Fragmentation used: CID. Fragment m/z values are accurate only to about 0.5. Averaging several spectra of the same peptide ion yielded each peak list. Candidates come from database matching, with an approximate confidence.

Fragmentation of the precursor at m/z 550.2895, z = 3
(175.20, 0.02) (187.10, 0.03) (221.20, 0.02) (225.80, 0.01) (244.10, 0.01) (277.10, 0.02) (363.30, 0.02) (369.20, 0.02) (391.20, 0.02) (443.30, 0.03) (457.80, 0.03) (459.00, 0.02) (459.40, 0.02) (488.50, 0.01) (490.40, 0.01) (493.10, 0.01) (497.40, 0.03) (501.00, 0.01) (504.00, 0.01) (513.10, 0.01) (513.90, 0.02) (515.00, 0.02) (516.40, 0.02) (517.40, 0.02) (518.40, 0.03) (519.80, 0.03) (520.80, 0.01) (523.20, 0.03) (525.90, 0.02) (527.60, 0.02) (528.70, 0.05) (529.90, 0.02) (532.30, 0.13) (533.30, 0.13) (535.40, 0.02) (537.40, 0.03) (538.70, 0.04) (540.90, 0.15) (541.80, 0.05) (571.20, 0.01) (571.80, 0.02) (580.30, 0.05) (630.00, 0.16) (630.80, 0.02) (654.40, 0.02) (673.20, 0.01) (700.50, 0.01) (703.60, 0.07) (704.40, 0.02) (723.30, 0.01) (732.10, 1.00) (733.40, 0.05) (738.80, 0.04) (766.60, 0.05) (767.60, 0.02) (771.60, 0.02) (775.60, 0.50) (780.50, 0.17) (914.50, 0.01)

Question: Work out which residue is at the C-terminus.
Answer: Residue: lysine (K).

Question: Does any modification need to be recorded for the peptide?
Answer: No modification to report.

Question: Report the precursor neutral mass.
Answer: That works out to 1647.847 Da: (m/z − 1.00728) × 3.

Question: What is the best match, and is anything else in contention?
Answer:
1) VSGFVQDSETQVKPK (99%)

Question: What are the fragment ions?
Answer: y10²⁺ 580.30, y11²⁺ 630.00, y13²⁺ 732.10, y14²⁺ 775.60, b2 187.10, b7 733.40

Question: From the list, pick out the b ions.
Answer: b2 and b7.

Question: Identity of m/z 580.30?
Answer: m/z 580.30 is identified as y10²⁺, representing the last 10 residues (QDSETQVKPK), charge 2+.

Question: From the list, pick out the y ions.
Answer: y10, y11, y13 and y14.

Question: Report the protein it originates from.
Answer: Transcription initiation factor TFIID subunit 3 (taf3, Q9P6P0), residues 105 to 119.